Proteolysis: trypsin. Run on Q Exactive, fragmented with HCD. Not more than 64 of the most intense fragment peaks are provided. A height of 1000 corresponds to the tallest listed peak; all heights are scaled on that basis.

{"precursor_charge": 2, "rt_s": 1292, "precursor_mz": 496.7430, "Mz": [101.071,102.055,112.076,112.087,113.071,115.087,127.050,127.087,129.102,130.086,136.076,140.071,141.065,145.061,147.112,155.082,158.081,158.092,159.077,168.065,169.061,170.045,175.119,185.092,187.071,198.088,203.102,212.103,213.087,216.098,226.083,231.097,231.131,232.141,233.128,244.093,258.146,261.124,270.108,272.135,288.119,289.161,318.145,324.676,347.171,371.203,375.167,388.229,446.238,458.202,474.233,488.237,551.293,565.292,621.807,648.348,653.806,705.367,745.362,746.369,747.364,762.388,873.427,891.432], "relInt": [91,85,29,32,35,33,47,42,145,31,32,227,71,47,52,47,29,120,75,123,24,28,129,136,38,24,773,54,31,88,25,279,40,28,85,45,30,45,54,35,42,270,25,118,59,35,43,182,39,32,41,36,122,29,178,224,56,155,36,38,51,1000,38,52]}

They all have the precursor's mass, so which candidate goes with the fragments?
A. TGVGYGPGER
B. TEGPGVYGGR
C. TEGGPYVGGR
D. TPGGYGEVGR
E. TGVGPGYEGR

C, sequence TEGGPYVGGR.

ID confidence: very high
Peak assignments: y1 (175.119) | y2 (232.141) | y3 (289.161) | y4 (388.229) | y5 (551.293) | y6 (648.348) | y6²⁺ (324.676) | y7 (705.367) | y8 (762.388) | y9 (891.432) | b2 (231.097) | b3 (288.119) | y1-NH3 (158.092) | y3-NH3 (272.135) | y4-NH3 (371.203) | y8-NH3 (745.362) | y9-H2O (873.427) | b2-H2O (213.087) | b3-H2O (270.108) | a2 (203.102) | internal GP-CO (127.087) | internal GP (155.082) | internal EG-CO (159.077) | internal EG-H2O (169.061) | internal EG (187.071) | internal GGP (212.103) | internal EGG-H2O (226.083) | internal PY-CO (233.128) | internal EGG (244.093) | internal PY (261.124) | internal GPY (318.145) | internal GGPY (375.167) | internal PYVGG (474.233) | imm(E) (102.055) | imm(R-NH3) (112.087) | imm(Y) (136.076)